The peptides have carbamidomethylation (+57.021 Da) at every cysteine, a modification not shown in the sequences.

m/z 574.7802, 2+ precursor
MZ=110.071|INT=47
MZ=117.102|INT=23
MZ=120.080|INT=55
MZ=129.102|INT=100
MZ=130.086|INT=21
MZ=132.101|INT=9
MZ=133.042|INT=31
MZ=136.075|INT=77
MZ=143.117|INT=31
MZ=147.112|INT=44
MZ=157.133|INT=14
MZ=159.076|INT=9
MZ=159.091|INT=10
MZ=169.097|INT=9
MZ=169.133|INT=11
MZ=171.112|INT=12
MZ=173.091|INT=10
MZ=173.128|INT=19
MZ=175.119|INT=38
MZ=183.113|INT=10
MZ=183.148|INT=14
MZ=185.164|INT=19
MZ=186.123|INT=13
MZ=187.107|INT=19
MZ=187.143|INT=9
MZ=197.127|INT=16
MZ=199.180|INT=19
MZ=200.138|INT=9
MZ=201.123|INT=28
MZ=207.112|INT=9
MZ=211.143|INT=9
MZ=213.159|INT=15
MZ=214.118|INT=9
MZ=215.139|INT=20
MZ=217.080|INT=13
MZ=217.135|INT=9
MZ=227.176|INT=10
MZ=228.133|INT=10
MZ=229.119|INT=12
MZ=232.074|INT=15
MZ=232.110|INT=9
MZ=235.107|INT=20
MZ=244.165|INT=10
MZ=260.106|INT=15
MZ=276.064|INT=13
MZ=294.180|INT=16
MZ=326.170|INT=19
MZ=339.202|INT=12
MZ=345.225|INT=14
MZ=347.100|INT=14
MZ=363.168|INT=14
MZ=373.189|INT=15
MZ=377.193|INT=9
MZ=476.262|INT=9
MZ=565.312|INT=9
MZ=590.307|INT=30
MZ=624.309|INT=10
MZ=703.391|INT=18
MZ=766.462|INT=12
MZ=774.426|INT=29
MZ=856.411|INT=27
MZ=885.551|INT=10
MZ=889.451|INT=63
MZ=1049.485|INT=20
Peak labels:
133.042,imm(C(cam))
175.119,y1
232.110,a2
260.106,b2
377.193,y3
476.262,y4
590.307,y5
703.391,y6
774.426,y7
889.451,y8
1049.485,y9
Top candidate: VCDAINVAMR (99%)
Modifications: only the fixed ones
Calculated mass: 1147.5478 Da
Error: -1.7 ppm
Bonds covered: 8 of 9
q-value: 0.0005
Measured neutral mass: 1147.546 Da

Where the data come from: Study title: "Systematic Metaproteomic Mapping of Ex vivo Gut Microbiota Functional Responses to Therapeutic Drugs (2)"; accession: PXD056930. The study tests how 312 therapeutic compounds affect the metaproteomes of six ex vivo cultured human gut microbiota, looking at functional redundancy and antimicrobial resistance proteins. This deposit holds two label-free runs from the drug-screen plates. The sample: organism: human gut metagenome; material: feces (ex vivo cultured gut microbiota). The protein sample was treated with trypsin for digestion. Mass spectrometer: Orbitrap Exploris 480. Fragmentation method: HCD.